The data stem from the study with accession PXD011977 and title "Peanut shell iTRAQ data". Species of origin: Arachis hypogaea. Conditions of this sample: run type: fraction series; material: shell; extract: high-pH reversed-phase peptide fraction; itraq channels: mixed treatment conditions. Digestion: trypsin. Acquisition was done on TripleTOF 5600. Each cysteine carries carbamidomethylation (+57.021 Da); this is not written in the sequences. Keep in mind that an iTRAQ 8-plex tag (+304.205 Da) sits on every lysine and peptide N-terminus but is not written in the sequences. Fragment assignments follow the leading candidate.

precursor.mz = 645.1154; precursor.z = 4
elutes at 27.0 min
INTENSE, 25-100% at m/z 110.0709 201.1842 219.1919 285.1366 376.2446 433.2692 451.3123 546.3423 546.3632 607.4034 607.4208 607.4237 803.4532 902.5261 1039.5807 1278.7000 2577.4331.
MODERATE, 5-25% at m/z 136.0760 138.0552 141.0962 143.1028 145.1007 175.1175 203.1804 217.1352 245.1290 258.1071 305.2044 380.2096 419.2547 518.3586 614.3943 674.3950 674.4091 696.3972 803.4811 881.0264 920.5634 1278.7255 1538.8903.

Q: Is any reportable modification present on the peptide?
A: No modifications to list.

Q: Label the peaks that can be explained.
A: 175.1175 (y1+ +R); 607.4208 (y2+ +K); 920.5634 (y5+ +PTD); 1278.7000 (y8+ +PFN); 696.3972 (y9++ +L); 1538.8903 (y10+ +F); 376.2446 (b1+ +A); 433.2692 (b2+ +G); 546.3632 (b3+ +I); 674.4091 (b4+ +Q); 803.4532 (b5+ +E); 902.5261 (b6+ +V); 1039.5807 (b7+ +H); 518.3586 (a3+); 2577.4331 (precursor+); 245.1290 (internal PF); 258.1071 (internal QE); 110.0709 (imm H)

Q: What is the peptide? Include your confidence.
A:
1) AGIQEVHFLPFNPTDKR, 0.99

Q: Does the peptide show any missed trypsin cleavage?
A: The count is 1, after K16.

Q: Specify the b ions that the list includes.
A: b1, b2, b3, b4, b5, b6 and b7.

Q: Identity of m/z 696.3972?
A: The peak at m/z 696.3972 belongs to y9++, i.e. the last 9 residues (LPFNPTDKR), charge 2+.